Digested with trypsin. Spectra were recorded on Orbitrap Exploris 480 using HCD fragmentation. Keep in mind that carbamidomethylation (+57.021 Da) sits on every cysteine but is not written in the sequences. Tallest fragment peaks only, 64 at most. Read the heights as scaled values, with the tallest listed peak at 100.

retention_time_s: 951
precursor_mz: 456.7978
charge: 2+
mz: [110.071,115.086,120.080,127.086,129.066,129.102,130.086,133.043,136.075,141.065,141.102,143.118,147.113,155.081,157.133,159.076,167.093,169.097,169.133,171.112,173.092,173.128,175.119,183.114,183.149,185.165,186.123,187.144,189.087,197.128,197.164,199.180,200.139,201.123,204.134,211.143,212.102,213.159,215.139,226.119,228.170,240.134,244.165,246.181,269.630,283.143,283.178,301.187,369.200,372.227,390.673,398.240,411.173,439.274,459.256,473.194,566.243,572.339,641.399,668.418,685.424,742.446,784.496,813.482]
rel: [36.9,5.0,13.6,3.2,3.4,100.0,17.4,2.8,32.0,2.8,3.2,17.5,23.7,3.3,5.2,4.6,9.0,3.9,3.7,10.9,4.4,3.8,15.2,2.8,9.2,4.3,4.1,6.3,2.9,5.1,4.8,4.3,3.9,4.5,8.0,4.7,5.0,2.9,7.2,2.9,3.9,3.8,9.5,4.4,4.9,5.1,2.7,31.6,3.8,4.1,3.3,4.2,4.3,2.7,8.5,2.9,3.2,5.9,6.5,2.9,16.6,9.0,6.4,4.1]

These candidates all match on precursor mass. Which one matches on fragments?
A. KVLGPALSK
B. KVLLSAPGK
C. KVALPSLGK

(B)

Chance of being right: 99%
Fragment assignments: y1-H2O 129.10, y1-NH3 130.09, y1 147.11, y2-H2O 186.12, y2 204.13, b2-NH3 211.14, int. APG 226.12, b2 228.17, y3-H2O 283.18, y3 301.19, y4 372.23, y5 459.26, y6 572.34, y7 685.42, y8 784.50